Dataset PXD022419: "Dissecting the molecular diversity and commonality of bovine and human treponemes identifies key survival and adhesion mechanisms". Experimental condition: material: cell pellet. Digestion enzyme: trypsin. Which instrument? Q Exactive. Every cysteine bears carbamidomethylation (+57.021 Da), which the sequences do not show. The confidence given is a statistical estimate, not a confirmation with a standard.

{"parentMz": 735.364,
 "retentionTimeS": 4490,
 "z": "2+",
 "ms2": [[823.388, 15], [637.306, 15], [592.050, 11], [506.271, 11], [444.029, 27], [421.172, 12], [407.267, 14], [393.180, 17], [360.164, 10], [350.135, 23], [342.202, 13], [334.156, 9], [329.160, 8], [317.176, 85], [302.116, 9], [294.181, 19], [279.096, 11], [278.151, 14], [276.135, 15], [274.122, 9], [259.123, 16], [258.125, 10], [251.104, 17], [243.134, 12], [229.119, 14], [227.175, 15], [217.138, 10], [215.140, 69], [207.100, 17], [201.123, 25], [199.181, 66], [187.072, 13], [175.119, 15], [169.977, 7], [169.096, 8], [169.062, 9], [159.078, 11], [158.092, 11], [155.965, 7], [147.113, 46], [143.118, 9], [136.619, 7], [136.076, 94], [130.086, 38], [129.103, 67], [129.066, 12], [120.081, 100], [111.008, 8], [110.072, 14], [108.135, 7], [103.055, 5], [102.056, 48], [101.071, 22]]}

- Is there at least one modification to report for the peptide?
  No, there is none to report.

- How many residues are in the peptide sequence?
  Number of residues: 12.

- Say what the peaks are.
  [(147.113, "y1"), (278.151, "y2"), (393.180, "y3"), (506.271, "y4"), (637.306, "y5"), (823.388, "y6"), (227.175, "b2"), (342.202, "b3"), (129.103, "y1-H2O"), (130.086, "y1-NH3"), (199.181, "a2"), (329.160, "internal-AAW"), (350.135, "internal-DYA"), (421.172, "internal-DYAA"), (136.076, "Y immonium")]

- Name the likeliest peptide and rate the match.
  ILDYAAWMLDMK [very strong]